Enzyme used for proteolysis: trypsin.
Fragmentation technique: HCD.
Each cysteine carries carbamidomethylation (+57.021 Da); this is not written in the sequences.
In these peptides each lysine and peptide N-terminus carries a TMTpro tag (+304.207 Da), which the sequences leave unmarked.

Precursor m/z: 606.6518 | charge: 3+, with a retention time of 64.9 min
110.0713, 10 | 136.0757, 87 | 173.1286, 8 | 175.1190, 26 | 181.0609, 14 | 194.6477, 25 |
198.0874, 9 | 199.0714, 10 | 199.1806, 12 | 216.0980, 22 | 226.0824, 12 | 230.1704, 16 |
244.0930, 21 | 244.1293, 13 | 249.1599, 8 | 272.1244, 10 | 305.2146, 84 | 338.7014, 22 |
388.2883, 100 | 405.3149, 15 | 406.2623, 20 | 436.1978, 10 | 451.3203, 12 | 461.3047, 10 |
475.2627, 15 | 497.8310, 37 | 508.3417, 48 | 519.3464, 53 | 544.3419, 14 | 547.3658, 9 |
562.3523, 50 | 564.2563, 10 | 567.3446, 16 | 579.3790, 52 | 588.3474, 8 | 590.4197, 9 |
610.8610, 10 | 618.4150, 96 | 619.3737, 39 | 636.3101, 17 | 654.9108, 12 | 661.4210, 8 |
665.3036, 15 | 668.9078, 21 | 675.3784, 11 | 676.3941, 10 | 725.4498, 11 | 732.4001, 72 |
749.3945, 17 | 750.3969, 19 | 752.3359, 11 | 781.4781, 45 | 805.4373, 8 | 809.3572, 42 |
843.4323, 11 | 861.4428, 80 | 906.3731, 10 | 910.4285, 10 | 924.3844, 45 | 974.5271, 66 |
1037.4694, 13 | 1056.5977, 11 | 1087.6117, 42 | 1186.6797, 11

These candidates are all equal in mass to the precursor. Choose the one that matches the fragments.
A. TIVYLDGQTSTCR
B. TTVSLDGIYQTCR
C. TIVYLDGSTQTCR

C. Number of matched b and y ions: 10 for A, 4 for B and 12 for C.

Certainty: 99%
Peak assignments: y1 = 175.1190; y3 = 436.1978; y4 = 564.2563; y5 = 665.3036; y6 = 752.3359; y7 = 809.3572; y8 = 924.3844; y9 = 1037.4694; b1 = 406.2623; b2 = 519.3464; b3 = 618.4150; b4 = 781.4781; y8-H2O = 906.3731; a3 = 590.4197; immonium Y = 136.0757; cleaved tag = 305.2146